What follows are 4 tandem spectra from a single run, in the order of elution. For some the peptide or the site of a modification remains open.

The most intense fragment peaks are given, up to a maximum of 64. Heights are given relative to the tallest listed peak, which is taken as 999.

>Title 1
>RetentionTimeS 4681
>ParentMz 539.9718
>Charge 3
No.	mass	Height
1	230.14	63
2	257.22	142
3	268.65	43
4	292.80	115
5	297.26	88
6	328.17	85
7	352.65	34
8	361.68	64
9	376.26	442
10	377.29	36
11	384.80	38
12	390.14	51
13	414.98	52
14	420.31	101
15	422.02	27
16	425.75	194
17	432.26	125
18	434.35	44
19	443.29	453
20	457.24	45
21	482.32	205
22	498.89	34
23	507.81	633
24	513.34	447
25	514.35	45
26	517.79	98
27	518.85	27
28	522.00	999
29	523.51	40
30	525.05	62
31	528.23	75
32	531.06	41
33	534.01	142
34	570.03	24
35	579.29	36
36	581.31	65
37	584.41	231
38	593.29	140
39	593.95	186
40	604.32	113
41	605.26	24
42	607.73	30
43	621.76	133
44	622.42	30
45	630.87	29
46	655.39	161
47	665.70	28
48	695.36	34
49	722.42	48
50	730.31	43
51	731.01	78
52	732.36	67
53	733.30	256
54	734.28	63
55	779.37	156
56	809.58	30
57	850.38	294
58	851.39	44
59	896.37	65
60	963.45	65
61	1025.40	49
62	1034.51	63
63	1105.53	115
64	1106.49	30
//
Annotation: y1 +K[+229.1629] = 376.26; y2 +H = 513.34; y3 +A = 584.41; y3++ = 292.80; y4 +A = 655.39; y4++ = 328.17; y5++ +L = 384.80; y6++ +A = 420.31; y9++ +FAE = 593.95; b2 +[+229.1629]-SN[+0.9840] = 432.26; b3 +F = 579.29; b5 +AE = 779.37; b5++ = 390.14; b6 +A = 850.38; b6++ = 425.75; b7 +L = 963.45; b7++ = 482.32; b8 +A = 1034.51; b8++ = 517.79; b9 +A = 1105.53; b10++ +H = 621.76; y2++ or y5+++ = 257.22; p-H2O+++ = 534.01; y1 isotope = 377.29; y2 isotope = 514.35; b6 isotope = 851.39; b9 isotope = 1106.49
Hits:
1. [+229.1629]-SN[+0.9840]FAEALAAHK[+229.1629] [good, 95%]
Molecular formula: C67[13C]8H118N16[15N]2O21
Mass error: +0.5 ppm

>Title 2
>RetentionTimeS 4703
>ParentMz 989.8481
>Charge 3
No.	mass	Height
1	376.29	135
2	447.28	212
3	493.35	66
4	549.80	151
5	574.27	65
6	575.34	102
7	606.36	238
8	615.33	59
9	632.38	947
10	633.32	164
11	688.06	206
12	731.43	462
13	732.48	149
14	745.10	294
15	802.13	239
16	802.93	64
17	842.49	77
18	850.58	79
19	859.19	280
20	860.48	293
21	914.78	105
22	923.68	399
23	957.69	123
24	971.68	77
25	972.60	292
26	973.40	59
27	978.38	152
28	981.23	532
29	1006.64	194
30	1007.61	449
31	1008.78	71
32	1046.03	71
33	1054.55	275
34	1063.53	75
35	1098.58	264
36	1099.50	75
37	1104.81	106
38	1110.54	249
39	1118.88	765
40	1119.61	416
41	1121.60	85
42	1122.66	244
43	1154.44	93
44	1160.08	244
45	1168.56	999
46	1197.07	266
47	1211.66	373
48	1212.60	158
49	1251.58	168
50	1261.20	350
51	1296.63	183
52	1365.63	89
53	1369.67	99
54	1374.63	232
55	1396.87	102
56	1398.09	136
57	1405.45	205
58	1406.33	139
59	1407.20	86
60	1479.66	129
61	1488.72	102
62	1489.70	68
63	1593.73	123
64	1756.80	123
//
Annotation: y1 +K[+229.1629] = 376.29; y2 +A = 447.28; y3 +Q = 575.34; y4 +G = 632.38; y5 +V = 731.43; y6 +Q[+0.9840] = 860.48; y7 +F = 1007.61; y8 +D = 1122.66; y9 +E = 1251.58; y10 +N = 1365.63; y11 +N = 1479.66; y12 +N = 1593.73; y13 +Y = 1756.80; b3 +[+229.1629]-TSR = 574.27; b7++ = 493.35; b8 +I = 1098.58; b8++ = 549.80; b9 +I = 1211.66; b9++ = 606.36; b10 +Y = 1374.63; b10++ = 688.06; b11 +N = 1488.72; b11++ = 745.10; b12++ +N = 802.13; b13++ +N = 859.19; b14++ +E = 923.68; b15++ +D = 981.23; b16++ +F = 1054.55; b17++ +Q[+0.9840] = 1118.88; b18++ +V = 1168.56; b19++ +G = 1197.07; b20++ +Q = 1261.20; b21++ +A = 1296.63; y4-NH3 = 615.33; y6-H2O = 842.49; y4 isotope = 633.32; y5 isotope = 732.48; y7 isotope = 1008.78; b8 isotope = 1099.50; b9 isotope = 1212.60; b11 isotope = 1489.70
Hits:
1. [+229.1629]-TSRPENAIIYNNNEDFQ[+0.9840]VGQAK[+229.1629] [firm, 98%]
Molecular formula: C123[13C]8H205N33[15N]2O43
Mass error: +2.9 ppm

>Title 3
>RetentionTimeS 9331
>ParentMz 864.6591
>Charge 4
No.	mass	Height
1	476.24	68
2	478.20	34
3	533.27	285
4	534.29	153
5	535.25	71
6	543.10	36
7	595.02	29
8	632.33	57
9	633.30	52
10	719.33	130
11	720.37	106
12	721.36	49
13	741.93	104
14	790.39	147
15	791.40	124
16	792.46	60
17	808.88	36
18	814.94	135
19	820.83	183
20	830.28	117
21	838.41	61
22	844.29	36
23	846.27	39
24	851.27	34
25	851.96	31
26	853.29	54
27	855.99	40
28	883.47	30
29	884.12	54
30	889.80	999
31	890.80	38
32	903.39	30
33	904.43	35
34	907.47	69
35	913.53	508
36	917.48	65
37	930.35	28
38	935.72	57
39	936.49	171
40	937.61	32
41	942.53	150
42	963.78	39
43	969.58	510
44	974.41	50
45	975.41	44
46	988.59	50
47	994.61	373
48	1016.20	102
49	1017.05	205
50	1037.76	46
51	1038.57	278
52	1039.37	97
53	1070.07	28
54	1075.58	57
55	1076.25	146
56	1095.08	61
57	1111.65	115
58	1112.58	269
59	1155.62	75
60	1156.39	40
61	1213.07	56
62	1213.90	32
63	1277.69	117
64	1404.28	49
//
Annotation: y4 = 476.24; y5 +G = 533.27; y6 +V = 632.33; y7 +S = 719.33; y8 +A = 790.39; y9 +L = 903.39; y19++ = 1070.07; b7 = 1075.58; b16++ = 1111.65
Hits:
1. [+229.1629]-EEEEISELQEDDRDQFSDQLASVGMLGR as its M+1 isotope [good, 85%]
Molecular formula: C140[13C]4H229N38[15N]O57S

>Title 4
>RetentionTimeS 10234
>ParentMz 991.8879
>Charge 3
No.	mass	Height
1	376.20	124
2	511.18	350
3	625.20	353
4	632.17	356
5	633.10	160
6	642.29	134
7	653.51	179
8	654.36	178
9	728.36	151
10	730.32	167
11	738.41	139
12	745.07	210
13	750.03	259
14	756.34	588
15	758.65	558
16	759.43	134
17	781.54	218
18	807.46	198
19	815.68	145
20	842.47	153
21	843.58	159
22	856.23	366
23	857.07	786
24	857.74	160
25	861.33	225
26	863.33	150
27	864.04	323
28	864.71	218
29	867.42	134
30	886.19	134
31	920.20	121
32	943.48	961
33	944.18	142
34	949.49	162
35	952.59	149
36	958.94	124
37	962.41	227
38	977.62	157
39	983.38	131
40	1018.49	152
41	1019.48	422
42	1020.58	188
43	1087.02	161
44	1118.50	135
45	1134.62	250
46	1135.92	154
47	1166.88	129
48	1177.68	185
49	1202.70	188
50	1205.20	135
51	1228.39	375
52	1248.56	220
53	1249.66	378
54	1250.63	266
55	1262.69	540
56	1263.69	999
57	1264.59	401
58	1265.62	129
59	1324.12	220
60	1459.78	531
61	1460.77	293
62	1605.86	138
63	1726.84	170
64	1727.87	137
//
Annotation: y1 +K[+229.1629] = 376.20; y7 = 1019.48; y9 +PF = 1263.69; y11 +PV = 1459.78; y11++ = 730.32; y14 +GPL = 1726.84; y14++ = 864.04; y16++ +LN = 977.62; b14++ = 856.23; y4-H2O = 728.36; a3 or b7++ = 511.18; y9 isotope = 1264.59; y11 isotope = 1460.77; y14 isotope = 1727.87
Hits:
1. [+229.1629]-VIPSQEHLNGPLPVPFTN[+0.9840]GEIQK[+229.1629] [tentative, 50%]
2. [+229.1629]-VIPSQEHLN[+0.9840]GPLPVPFTNGEIQK[+229.1629] [speculative, 25%]

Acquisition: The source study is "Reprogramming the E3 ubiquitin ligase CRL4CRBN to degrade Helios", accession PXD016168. Sample from Homo sapiens. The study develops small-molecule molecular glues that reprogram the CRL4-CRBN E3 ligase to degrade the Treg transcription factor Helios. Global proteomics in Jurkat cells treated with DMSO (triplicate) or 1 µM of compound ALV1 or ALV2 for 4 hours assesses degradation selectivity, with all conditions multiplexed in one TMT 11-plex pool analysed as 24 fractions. Sample conditions: run type: fraction series; strain: Jurkat; material: cells; health: T-cell acute lymphoblastic leukemia cell line; time: 4 hours; tmt channels: vehicle (DMSO) x3, ALV1 1 µM, ALV2 1 µM; fraction: 4. Enzyme used for proteolysis: trypsin. Run on Orbitrap Fusion Lumos, fragmented with CID. Fragment tolerance: 0.5 m/z.